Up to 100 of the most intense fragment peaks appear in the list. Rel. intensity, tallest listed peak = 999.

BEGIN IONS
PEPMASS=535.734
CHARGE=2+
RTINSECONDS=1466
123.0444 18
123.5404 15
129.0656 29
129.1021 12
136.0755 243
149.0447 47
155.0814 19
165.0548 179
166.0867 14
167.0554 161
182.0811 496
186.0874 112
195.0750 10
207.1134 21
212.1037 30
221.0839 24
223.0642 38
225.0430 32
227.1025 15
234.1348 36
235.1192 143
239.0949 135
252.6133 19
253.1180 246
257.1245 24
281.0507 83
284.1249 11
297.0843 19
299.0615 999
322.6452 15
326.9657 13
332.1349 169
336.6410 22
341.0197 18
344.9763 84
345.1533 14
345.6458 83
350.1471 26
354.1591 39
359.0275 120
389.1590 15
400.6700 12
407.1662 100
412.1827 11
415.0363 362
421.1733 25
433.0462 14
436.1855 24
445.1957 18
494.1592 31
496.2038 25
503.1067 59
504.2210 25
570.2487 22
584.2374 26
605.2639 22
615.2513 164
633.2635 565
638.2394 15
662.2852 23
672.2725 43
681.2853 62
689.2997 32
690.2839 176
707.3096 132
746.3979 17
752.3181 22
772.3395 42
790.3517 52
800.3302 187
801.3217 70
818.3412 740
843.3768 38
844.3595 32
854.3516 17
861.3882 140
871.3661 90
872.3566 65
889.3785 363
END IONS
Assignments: {"y1 +Y": 182.0811, "y2 +A": 253.1180, "b2 +HP": 235.1192, "b3 +D": 350.1471, "b4 +G": 407.1662, "b5 +P": 504.2210, "b5^2+": 252.6133, "b6 +E": 633.2635, "b7 +G": 690.2839, "b7^2+": 345.6458, "b8 +Q": 818.3412, "b9 +A": 889.3785, "b9^2+": 445.1957, "y4-17": 421.1733, "b3-18": 332.1349, "b4-18": 389.1590, "b6-18": 615.2513, "b7-18": 672.2725, "b7-18^2+": 336.6410, "b8-18": 800.3302, "b8-17": 801.3217, "b8-18^2+": 400.6700, "b9-18": 871.3661, "b9-17": 872.3566, "b9-18^2+": 436.1855, "a6": 605.2639, "a7": 662.2852, "a8": 790.3517, "a9": 861.3882, "GP internal": 155.0814, "GQ internal": 186.0874, "PE internal": 227.1025, "GQA internal": 257.1245, "GPE internal": 284.1249, "PEGQ internal": 412.1827, "PDGPE internal": 496.2038, "immonium Y": 136.0755}
Peptide candidates: {"HPDGPEGQAY": "99%"}
Theoretical neutral mass: 1069.4465 Da; Cleavages seen: 8 of 9; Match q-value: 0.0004; Source protein: Lysine--tRNA ligase (KARS1, Q15046); Species: Homo sapiens; Measured neutral mass: 1069.453 Da; Residues the ladder does not order: H1-P2

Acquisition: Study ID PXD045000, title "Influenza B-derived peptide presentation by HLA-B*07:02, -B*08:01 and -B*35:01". The biological source of the sample is Homo sapiens. Sample conditions: strain: C1R.B*35:01; material: B-lymphoblastoid cells; genotype: transfected with HLA-B*35:01; treatment: uninfected; extract: HLA class I peptides immunopurified with W6/32 antibody; fraction: pool 6. Protease digestion: not performed. The instrument was Q Exactive.